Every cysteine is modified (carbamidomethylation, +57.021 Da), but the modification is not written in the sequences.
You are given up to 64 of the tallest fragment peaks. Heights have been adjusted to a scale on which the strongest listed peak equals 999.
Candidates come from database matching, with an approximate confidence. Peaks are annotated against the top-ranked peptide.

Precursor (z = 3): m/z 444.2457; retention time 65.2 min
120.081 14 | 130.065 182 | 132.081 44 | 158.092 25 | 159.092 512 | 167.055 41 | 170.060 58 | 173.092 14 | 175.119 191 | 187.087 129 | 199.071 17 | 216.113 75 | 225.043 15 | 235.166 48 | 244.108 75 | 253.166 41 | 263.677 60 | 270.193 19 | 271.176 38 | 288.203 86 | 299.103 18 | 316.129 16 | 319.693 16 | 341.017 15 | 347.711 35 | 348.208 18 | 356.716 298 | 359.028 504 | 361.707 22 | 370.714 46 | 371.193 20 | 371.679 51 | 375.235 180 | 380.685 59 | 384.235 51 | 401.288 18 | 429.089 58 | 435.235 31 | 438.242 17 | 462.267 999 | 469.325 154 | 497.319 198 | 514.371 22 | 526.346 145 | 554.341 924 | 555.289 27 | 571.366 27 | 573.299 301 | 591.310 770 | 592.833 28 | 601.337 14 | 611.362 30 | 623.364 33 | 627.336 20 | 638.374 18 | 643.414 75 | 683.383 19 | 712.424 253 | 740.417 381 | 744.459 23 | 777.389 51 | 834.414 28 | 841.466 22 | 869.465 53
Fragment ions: 175.119 y1 | 288.203 y2 | 375.235 y3 | 462.267 y4 | 591.310 y5 | 777.389 y6 | 834.414 y7 | 270.193 b2 | 384.235 b4 | 497.319 b5 | 554.341 b6 | 740.417 b7 | 370.714 b7(2+) | 869.465 b8 | 435.235 b8(2+) | 158.092 y1-NH3 | 271.176 y2-NH3 | 573.299 y5-H2O | 380.685 y6-NH3(2+) | 253.166 b2-NH3 | 361.707 b7-H2O(2+) | 469.325 a5 | 526.346 a6 | 712.424 a7 | 841.466 a8 | 438.242 p-H2O(3+) | 216.113 int. GW-CO | 244.108 int. GW | 316.129 int. WE | 159.092 immonium W
Leading candidate: LRGGLGWESSLR (prob. 99%)
Modifications: none
Precursor mass error: -0.0 ppm
Bonds covered: 9 of 11
Source protein: DNA (cytosine-5)-methyltransferase 3A (DNMT3A, Q9Y6K1)
Order not shown by the fragments: L1-R2

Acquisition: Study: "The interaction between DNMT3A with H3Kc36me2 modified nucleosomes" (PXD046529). Species sampled: Homo sapiens. Cross-linking mass spectrometry of recombinant DNMT3A1 (residues 1-427) bound to H3Kc36me2-modified nucleosomes, to map the interfaces between the methyltransferase and the nucleosome. All runs come from one cross-linked complex and are repeat injections or replicates, with no condition groups. Recorded for this sample: material: recombinant DNMT3A1 (1-427) in complex with H3Kc36me2 nucleosomes; treatment: EDC/sulfo-NHS cross-linking; extract: gel bands above DNMT3A1 1-427, tryptic digest. The enzyme used for digestion was trypsin. MS/MS acquired on Orbitrap Fusion Lumos.